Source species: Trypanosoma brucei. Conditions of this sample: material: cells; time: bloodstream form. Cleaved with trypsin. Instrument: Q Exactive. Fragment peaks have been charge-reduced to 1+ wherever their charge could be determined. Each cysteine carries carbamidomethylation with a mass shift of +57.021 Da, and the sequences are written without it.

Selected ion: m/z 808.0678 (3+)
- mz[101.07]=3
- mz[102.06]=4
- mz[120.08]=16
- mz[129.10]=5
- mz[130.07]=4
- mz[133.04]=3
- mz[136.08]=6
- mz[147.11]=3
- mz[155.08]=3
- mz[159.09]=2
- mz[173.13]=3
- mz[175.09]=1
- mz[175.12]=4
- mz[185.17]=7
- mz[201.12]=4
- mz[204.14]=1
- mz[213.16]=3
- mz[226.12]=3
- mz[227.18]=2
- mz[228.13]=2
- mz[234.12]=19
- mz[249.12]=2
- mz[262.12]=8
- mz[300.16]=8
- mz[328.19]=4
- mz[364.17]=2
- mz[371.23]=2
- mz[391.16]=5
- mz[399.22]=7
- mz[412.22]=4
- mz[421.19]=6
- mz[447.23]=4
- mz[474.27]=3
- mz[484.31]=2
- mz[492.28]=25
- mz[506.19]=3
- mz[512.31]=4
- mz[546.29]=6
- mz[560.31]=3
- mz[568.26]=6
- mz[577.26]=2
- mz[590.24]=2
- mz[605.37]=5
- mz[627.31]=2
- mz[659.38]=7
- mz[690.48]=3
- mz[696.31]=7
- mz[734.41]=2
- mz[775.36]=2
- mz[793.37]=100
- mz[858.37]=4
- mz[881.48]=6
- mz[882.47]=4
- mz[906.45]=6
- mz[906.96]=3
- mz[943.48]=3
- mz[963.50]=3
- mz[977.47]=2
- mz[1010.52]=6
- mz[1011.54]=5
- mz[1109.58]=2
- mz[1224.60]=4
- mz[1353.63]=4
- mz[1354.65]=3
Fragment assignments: 101.07 is imm. Q, 120.08 is imm. F, 129.10 is y1-H2O, 133.04 is imm. C(cam), 147.11 is y1, 155.08 is int(PG), 185.17 is a2, 204.14 is y2, 213.16 is b2, 226.12 is int(PGA), 228.13 is int(VQ), 300.16 is int(LDA), 328.19 is b3, 364.17 is y3, 371.23 is a4, 399.22 is b4, 412.22 is int(PSVQ), 421.19 is y4, 447.23 is int(DALF), 484.31 is a5, 512.31 is b5, 568.26 is y5, 659.38 is b6, 696.31 is y7, 793.37 is y8, 906.45 is y9
Peptide candidates:
1. VLDALFPSVQGGTCAIPGAFGCGK (very strong, 99%)
Mods: only the fixed ones
Error: -0.2 ppm
Bond coverage: 13 of 23
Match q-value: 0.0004
Protein: H(+)-transporting two-sector ATPase (Tb04.5E12.370, Q580D6)